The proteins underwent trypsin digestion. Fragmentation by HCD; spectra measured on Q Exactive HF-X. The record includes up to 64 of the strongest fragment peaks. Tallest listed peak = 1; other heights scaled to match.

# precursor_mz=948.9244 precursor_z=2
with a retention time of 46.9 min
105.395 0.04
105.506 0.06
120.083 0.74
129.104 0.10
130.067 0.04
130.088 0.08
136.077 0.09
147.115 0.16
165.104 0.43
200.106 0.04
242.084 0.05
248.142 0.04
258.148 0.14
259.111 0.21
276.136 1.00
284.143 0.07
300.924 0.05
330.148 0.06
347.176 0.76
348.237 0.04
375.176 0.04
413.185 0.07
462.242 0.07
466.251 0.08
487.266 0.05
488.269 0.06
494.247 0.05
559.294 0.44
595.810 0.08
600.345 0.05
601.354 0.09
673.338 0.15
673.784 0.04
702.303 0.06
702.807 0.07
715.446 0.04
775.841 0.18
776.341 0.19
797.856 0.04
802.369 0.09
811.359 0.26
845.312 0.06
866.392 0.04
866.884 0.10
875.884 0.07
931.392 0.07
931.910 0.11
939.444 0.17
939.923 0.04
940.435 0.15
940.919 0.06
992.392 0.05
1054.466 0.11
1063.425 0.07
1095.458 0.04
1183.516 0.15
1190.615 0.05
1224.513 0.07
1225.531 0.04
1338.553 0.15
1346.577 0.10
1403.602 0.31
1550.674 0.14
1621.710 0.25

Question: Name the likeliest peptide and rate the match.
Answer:
1. FQAFGYEDHENPWEK (0.99)

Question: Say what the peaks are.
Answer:
- 147.115: y1
- 462.242: y3
- 559.294: y4
- 673.338: y5
- 939.444: y7
- 1054.466: y8
- 1183.516: y9
- 1346.577: y10
- 1403.602: y11
- 702.303: y11 2+
- 1550.674: y12
- 775.841: y12 2+
- 1621.710: y13
- 811.359: y13 2+
- 276.136: b2
- 347.176: b3
- 494.247: b4
- 1095.458: b9
- 1224.513: b10
- 1338.553: b11
- 129.104: y1-H2O
- 130.088: y1-NH3
- 258.148: y2-H2O
- 866.392: y14-H2O 2+
- 866.884: y14-NH3 2+
- 259.111: b2-NH3
- 330.148: b3-NH3
- 248.142: a2
- 466.251: a4
- 939.923: prec-H2O 2+
- 200.106: int QA
- 284.143: int PW
- 413.185: int PWE
- 120.083: immonium F
- 136.077: immonium Y
- 702.807: y11 2+ 13C
- 776.341: y12 2+ 13C

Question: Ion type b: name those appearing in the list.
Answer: b2, b3, b4, b9, b10 and b11.

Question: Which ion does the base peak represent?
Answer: m/z 276.136 is assigned as b2, that is, the first 2 residues (FQ), charge 1+.

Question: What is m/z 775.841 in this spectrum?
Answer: The ion y12 2+ gives the peak at m/z 775.841; it corresponds to the last 12 residues (FGYEDHENPWEK), charge 2+.

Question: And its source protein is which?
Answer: Aminopeptidase P family protein (KIJ12_03390, A0A9Q3SY48, Leuconostoc gasicomitatum), residues 73 to 87 (shared; other genes: 1).